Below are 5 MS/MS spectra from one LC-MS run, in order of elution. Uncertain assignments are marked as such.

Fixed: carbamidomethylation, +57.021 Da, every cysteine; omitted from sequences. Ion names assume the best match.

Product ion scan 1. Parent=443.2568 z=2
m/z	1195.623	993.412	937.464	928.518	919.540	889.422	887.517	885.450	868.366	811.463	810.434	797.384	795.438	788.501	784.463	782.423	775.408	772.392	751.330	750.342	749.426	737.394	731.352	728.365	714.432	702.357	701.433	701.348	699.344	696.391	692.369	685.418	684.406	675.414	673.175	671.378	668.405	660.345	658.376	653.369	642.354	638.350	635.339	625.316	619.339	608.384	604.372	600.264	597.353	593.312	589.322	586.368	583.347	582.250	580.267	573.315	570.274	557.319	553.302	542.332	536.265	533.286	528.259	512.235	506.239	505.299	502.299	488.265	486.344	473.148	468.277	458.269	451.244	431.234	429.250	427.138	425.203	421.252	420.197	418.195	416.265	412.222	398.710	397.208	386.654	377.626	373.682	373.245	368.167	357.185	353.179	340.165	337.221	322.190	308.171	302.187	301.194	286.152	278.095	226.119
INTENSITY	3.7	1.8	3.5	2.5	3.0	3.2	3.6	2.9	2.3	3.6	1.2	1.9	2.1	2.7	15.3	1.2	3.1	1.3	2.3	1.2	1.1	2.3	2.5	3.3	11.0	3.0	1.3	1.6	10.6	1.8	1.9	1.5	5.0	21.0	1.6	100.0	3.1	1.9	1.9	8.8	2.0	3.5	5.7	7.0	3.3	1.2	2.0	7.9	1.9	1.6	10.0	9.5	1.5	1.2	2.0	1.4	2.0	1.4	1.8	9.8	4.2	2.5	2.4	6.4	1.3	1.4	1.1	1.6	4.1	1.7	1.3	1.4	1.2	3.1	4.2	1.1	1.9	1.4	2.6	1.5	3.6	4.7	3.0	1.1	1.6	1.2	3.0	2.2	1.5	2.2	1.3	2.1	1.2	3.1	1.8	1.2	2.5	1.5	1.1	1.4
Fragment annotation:
- y3, 301.194
- y4, 429.250
- y5, 542.332
- y6, 671.378
- y7, 784.463
- b6, 642.354
- y4-NH3, 412.222
- y6-H2O, 653.369
What it could be: {"TLEIQGPK": "95%"}
Modified residues: none | Error: +2.6 ppm | Cleavages seen: 6 of 7 | Precursor neutral mass: 884.499 Da

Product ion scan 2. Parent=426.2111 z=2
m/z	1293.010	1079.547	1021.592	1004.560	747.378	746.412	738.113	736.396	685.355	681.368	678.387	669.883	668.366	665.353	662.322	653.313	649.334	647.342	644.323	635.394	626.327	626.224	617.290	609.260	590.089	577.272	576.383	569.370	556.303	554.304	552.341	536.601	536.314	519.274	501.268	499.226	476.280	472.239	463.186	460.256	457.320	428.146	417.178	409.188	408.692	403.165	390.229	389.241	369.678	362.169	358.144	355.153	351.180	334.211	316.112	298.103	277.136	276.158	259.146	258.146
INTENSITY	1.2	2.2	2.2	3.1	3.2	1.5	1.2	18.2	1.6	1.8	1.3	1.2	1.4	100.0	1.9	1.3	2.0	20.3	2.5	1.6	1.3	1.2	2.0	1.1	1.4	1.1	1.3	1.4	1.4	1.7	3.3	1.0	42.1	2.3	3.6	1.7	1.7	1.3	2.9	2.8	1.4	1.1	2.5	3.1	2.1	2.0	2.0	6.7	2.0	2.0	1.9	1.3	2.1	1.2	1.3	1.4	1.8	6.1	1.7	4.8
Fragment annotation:
- y2, 276.158
- y3, 389.241
- y4, 536.314
- y5, 665.353
- y6, 736.396
- b3, 316.112
- b4, 463.186
- y2-H2O, 258.146
- y4-NH3, 519.274
- y5-H2O, 647.342
- b3-H2O, 298.103
What it could be: {"DAEFIEK": "90%"}
Modified residues: none | Error: +0.5 ppm | Cleavages seen: 5 of 6 | Precursor neutral mass: 850.408 Da

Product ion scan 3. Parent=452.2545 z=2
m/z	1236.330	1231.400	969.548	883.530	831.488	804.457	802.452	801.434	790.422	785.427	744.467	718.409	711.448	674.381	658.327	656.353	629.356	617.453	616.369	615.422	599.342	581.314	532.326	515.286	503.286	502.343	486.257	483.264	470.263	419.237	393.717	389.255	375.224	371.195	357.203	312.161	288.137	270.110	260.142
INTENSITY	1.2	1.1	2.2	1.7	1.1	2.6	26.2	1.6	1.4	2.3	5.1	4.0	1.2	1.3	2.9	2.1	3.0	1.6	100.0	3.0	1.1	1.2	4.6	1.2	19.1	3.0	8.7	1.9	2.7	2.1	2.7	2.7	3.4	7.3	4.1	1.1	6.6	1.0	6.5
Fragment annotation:
- y3, 375.224
- y4, 503.286
- y5, 616.369
- y6, 802.452
- b2, 288.137
- b5, 658.327
- y4-NH3, 486.257
- y5-NH3, 599.342
- y6-NH3, 785.427
- a2, 260.142
- internal LQE, 371.195
- internal LQEV, 470.263
What it could be: {"TWLQEVK": "95%"}
Modified residues: none | Error: +9.2 ppm | Cleavages seen: 5 of 6 | Protein: Voltage-gated Ion Channel (VIC) Superfamily (AM587_10007864, W2IPR5) | Precursor neutral mass: 902.494 Da

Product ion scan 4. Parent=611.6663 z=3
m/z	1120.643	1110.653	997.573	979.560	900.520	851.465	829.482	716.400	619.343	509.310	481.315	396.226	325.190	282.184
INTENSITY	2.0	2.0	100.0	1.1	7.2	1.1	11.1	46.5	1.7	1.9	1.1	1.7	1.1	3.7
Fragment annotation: none
What it could be: no confident match
Precursor neutral mass: 1831.977 Da

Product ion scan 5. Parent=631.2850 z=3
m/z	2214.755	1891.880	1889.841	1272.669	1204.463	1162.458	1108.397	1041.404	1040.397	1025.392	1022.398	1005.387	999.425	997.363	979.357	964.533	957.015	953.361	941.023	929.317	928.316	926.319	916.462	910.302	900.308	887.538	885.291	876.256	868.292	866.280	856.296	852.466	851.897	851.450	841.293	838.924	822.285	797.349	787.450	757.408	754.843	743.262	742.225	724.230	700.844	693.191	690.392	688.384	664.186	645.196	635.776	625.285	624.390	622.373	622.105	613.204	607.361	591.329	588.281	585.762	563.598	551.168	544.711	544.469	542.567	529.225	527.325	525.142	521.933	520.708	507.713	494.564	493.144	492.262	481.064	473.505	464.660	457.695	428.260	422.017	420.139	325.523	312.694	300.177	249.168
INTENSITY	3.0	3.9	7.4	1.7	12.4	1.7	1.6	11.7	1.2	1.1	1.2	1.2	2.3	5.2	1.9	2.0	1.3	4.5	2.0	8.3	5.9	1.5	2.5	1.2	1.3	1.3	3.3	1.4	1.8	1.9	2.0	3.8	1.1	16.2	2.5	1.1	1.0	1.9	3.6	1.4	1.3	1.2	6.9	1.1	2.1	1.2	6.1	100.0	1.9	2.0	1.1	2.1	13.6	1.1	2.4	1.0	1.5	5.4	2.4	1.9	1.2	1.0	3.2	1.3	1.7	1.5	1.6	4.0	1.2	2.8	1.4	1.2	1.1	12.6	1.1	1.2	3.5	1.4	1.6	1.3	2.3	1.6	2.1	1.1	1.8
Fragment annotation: none
What it could be: unidentified
Precursor neutral mass: 1890.833 Da

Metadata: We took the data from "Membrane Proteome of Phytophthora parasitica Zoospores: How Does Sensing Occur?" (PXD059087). Sample organism: Phytophthora nicotianae. Sample conditions: material: zoospore flagella membrane fraction; time: zoospore stage; medium: V8 liquid medium, then 2% water agar for 7 days, zoospores released in water; extract: membrane-enriched (Mem-PER), SDS-PAGE gel band in-gel tryptic digest. The enzyme used for digestion was trypsin. Instrument for these spectra: timsTOF Pro.